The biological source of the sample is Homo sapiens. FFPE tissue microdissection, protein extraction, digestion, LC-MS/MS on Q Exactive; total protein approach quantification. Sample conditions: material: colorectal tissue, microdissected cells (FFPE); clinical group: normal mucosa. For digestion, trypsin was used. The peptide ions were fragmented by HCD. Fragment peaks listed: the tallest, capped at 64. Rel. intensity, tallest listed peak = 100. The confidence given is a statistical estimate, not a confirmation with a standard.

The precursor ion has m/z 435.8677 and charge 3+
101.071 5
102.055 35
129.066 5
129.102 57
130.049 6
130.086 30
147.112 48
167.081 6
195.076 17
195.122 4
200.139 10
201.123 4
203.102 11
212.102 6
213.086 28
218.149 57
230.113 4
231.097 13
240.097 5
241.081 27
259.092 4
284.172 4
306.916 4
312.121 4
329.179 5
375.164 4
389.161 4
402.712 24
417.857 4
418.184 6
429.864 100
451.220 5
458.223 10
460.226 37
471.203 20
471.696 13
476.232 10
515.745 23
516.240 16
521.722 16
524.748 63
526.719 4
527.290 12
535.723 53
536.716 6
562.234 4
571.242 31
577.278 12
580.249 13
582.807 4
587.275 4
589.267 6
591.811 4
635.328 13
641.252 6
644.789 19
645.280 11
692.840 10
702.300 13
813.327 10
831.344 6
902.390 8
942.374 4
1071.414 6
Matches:
  QEEDRATEEAK, 99%
Chemical formula: C51H84N16O24; Calculated monoisotopic mass: 1304.5844 Da; Share of listed intensity explained: 78%; Cleavages seen: 8 of 10; Organism: Homo sapiens
Peak annotations: a1 101.071 | Imm-E 102.055 | y1-H2O 129.102 | y1-NH3 130.086 | y1 147.112 | y2-H2O 200.139 | y2-NH3 201.123 | int(TE-CO) 203.102 | int(TE-H2O) 213.086 | y2 218.149 | a2 230.113 | int(TE) 231.097 | b2-H2O 240.097 | b2-NH3 241.081 | int(EE) 259.092 | y3-H2O 329.179 | y7^2 402.712 | precursor-H2O^3 429.864 | y8-H2O^2 451.220 | y4-H2O 458.223 | y8^2 460.226 | b8-H2O^2 471.203 | b8-NH3^2 471.696 | y4 476.232 | y9-H2O^2 515.745 | y9^2 524.748 | b9-H2O^2 535.723 | b10-H2O^2 571.242 | y5 577.278 | b10^2 580.249 | y10^2 589.267 | b5-NH3 641.252 | b7-NH3 813.327 | b8-NH3 942.374 | b9-NH3 1071.414